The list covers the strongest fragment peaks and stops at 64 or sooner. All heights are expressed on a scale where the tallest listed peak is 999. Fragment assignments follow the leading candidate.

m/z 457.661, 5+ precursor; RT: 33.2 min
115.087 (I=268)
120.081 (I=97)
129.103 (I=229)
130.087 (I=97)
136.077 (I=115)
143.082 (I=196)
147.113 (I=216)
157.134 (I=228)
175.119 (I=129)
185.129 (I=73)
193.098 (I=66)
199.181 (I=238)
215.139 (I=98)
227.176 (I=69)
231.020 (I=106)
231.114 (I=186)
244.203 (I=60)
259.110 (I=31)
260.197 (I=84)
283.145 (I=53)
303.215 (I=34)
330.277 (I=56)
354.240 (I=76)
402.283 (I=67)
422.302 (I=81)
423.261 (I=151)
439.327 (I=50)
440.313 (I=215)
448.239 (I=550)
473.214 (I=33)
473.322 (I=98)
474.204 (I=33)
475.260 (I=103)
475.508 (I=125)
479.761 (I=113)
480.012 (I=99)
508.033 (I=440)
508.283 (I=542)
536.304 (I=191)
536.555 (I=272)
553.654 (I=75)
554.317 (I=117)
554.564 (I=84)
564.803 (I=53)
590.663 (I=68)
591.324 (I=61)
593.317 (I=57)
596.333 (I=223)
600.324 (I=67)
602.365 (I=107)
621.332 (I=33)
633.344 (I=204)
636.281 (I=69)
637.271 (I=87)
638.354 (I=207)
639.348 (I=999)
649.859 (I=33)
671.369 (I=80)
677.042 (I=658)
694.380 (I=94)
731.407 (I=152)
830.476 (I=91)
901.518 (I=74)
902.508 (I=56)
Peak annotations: 175.119: y1, 303.215: y2, 402.283: y3, 473.322: y4, 602.365: y5, 731.407: y6, 830.476: y7, 901.518: y8, 596.333: y15(3+), 639.348: y16(3+), 677.042: y17(3+), 143.082: b2, 115.087: a2
Match: AAIIEEQKRSEKAVEEAVKR
Confidence in the match: 99%
Matched intensity: 32% | Bonds covered: 12 of 19 | Observed mass: 2283.269 Da

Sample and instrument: The sample originates from Homo sapiens. For digestion, trypsin was used. Precursor fragmentation: HCD.